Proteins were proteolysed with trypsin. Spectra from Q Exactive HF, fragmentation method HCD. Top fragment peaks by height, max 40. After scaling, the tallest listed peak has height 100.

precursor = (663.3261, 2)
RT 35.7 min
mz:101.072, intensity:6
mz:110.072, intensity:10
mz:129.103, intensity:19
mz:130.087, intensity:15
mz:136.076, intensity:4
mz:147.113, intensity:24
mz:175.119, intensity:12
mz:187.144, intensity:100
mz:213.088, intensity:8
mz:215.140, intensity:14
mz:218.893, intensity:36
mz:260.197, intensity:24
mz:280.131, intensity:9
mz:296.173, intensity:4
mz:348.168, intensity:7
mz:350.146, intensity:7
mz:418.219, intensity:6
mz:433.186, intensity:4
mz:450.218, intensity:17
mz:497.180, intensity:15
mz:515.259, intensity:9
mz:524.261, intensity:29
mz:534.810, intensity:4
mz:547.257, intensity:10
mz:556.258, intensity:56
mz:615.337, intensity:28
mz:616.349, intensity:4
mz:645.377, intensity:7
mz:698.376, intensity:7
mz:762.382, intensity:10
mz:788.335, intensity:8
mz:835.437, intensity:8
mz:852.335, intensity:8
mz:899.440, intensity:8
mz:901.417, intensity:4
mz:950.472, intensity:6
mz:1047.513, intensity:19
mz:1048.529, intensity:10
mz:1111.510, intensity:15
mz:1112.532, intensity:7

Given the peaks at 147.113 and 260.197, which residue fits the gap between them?
Gap: 113.084 | Match: leucine or isoleucine (L/I) | Residue mass: 113.084

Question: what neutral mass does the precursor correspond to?
The neutral mass is 1324.638 Da, from (m/z − 1.00728) × 2.

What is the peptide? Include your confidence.
TLPDHM(+15.99)PEELK
Confidence: 99%

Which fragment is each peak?
110.072 is imm H, 129.103 is y1-H2O, 130.087 is y1-NH3, 147.113 is y1, 187.144 is a2, 213.088 is internal PD, 215.140 is b2, 260.197 is y2, 350.146 is internal PDH, 418.219 is y7-CH4SO^2, 450.218 is y7^2, 497.180 is internal PDHM(+15.99), 524.261 is y9-CH4SO^2, 547.257 is y9-H2O^2, 556.258 is y9^2, 615.337 is y5, 698.376 is y6-CH4SO, 835.437 is y7-CH4SO, 1047.513 is y9-CH4SO, 1111.510 is y9

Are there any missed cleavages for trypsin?
No missed cleavages.

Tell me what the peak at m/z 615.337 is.
m/z 615.337 is labelled y5, which refers to the last 5 residues (PEELK), charge 1+.

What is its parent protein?
Nervana 3, isoform E (nrv3, M9PDX8), residues 201 to 211.

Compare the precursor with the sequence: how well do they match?
Error in ppm: +3.3 (calculated m/z 663.3239).